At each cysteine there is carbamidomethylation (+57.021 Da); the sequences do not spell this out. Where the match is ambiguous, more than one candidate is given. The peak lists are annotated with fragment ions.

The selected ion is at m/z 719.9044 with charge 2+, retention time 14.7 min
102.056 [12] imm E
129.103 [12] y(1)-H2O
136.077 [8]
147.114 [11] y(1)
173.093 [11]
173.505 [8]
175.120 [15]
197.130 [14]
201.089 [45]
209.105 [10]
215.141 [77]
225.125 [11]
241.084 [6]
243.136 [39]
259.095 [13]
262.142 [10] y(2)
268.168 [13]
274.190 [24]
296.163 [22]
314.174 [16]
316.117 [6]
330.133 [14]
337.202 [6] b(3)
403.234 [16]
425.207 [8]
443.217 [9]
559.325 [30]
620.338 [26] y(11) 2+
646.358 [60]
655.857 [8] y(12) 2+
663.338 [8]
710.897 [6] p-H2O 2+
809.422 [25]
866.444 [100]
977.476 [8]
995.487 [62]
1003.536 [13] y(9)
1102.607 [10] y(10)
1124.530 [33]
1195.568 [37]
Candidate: KAHVDLEGLTLDK (0.99)
Modified residues: none
Molecular formula: C63H107N17O21
Calculated monoisotopic mass: 1437.7827 Da
Intensity explained: 13%
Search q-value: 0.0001
Organism: Saccharomyces cerevisiae
Observed mass: 1437.794 Da

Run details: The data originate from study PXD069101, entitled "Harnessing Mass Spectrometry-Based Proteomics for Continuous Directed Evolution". The origin of the sample is Saccharomyces cerevisiae. Protein cleavage by trypsin. Ion dissociation was performed by HCD.